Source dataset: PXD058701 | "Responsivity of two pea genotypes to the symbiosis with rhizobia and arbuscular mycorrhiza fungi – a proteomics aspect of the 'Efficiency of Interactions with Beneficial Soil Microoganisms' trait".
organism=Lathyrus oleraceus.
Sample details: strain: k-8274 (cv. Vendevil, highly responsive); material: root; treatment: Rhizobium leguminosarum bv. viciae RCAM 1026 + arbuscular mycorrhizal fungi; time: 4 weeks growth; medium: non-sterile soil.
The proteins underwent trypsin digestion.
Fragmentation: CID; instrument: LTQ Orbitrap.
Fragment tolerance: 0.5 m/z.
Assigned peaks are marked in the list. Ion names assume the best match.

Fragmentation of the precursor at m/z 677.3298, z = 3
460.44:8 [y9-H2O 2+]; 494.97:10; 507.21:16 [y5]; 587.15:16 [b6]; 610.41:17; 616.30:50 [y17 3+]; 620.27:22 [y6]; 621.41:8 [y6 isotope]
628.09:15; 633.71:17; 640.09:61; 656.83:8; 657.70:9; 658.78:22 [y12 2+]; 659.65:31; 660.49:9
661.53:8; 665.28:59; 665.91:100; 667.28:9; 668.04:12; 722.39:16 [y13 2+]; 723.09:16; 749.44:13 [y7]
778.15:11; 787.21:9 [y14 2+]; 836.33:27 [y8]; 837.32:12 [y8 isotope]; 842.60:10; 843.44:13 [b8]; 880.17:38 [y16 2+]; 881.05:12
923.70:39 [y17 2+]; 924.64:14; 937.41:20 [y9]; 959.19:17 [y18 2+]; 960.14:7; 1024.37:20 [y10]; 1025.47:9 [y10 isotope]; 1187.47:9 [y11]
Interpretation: [+42.0106]-AASGEEKKYSTSELMASAK (0.99)
Modifications: acetylation on the N-terminus
Formula: C85H140N22O33S
Theoretical neutral mass: 2028.9674 Da
Precursor mass error: +0.1 ppm
Organism: Pisum sativum